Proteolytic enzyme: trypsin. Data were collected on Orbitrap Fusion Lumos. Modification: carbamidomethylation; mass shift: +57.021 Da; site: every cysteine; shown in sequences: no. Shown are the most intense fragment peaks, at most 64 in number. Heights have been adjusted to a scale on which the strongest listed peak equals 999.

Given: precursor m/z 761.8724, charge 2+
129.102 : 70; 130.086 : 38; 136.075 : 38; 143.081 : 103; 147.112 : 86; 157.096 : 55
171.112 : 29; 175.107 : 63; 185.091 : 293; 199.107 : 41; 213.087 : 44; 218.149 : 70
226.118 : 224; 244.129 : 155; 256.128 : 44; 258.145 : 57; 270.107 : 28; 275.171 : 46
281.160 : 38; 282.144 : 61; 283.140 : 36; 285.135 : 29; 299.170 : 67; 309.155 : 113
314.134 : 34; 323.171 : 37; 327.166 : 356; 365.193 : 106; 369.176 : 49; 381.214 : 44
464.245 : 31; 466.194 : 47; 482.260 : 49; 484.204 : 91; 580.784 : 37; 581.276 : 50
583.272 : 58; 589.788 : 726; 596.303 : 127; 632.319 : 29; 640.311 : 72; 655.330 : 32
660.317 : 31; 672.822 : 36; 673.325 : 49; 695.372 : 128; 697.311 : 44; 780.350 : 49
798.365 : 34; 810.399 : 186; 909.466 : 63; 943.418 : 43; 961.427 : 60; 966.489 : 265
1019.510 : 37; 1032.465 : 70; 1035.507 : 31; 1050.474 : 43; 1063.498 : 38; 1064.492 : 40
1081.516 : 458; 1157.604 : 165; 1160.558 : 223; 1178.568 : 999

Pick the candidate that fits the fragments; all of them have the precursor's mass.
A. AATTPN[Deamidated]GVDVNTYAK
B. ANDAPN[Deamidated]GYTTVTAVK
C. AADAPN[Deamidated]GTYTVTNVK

The peptide is AATTPN[Deamidated]GVDVNTYAK (A).

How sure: secure
Interpreted peaks:
y1-H2O 129.102
y1-NH3 130.086
imm Y 136.075
b2 143.081
y1 147.112
int(GV) 157.096
int(TP-CO) 171.112
int(PN[Deamidated]-CO) 185.091
int(TP) 199.107
int(PN[Deamidated]) 213.087
y2 218.149
b3-H2O 226.118
b3 244.129
int(PN[Deamidated]G) 270.107
int(TPN[Deamidated]) 314.134
b4-H2O 327.166
int(PN[Deamidated]GV) 369.176
y3 381.214
y4-H2O 464.245
y4 482.260
int(PN[Deamidated]GVD) 484.204
y11-H2O++ 580.784
y11-NH3++ 581.276
int(PN[Deamidated]GVDV) 583.272
y11++ 589.788
y5 596.303
y12++ 640.311
y6 695.372
y7 810.399
y8 909.466
y9 966.489
y10-H2O 1063.498
y10-NH3 1064.492
y10 1081.516
y11-H2O 1160.558
y11 1178.568